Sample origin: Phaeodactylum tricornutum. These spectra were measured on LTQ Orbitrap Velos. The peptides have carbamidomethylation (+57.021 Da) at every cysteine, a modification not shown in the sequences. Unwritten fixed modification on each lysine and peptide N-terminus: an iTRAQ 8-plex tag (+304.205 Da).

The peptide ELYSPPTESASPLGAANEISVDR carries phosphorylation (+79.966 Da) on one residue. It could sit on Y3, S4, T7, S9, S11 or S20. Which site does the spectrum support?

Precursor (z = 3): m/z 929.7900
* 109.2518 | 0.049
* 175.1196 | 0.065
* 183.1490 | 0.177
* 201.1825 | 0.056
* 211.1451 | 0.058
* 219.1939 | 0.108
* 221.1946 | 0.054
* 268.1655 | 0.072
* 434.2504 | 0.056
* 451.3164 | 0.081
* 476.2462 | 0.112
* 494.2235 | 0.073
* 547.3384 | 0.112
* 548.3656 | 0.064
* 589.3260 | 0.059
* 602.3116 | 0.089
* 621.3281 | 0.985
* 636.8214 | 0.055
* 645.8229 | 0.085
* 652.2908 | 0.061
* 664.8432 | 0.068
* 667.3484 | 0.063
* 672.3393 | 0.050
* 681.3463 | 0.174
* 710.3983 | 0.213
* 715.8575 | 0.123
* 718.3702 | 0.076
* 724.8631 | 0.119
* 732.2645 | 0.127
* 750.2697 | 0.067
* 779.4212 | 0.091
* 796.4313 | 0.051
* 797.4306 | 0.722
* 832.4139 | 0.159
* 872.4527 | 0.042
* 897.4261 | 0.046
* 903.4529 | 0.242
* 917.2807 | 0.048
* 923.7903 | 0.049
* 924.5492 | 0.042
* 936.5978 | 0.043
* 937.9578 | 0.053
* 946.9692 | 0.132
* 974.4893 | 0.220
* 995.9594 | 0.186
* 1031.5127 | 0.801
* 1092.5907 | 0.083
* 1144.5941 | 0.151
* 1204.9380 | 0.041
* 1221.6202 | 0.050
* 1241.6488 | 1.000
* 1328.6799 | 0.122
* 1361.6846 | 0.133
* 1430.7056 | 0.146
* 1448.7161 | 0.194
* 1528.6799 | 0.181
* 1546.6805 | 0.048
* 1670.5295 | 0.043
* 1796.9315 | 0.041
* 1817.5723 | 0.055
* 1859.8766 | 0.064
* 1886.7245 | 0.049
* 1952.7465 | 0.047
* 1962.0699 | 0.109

b7 at 1092.5907 and b8 at 1221.6202 will fit S9 but will not fit T7. Looking at y13²⁺ at 664.8432 and y13 at 1328.6799, the match is with S9, not with S11. The signal assigned to b4 at 797.4306, y19²⁺ at 995.9594 and b7 at 1092.5907 is compatible with S9 and not with S4. The modification is placed on S9, which gives ELYSPPTES[+79.9663]ASPLGAANEISVDR.

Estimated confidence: 0.90
Alternative assignments: ELYSPPT[+79.9663]ESASPLGAANEISVDR (0.10)
Peak identities, assuming the first: y1 at 175.1196, y4 at 476.2462, y5 at 589.3260, y6 at 718.3702, y7 at 832.4139, y8 at 903.4529, y9 at 974.4893, y10 at 1031.5127, y11 at 1144.5941, y12 at 1241.6488, y12²⁺ at 621.3281, y13 at 1328.6799, y13²⁺ at 664.8432, y19²⁺ at 995.9594, b1 at 434.2504, b2 at 547.3384, b3 at 710.3983, b4 at 797.4306, b7 at 1092.5907, b8 at 1221.6202, y19-H3PO4²⁺ at 946.9692, b4-H2O at 779.4212, b10-H3PO4 at 1361.6846, b11-H3PO4 at 1448.7161, b11-H2O at 1528.6799, internal-PL-CO at 183.1490, internal-PL at 211.1451, internal-PLG at 268.1655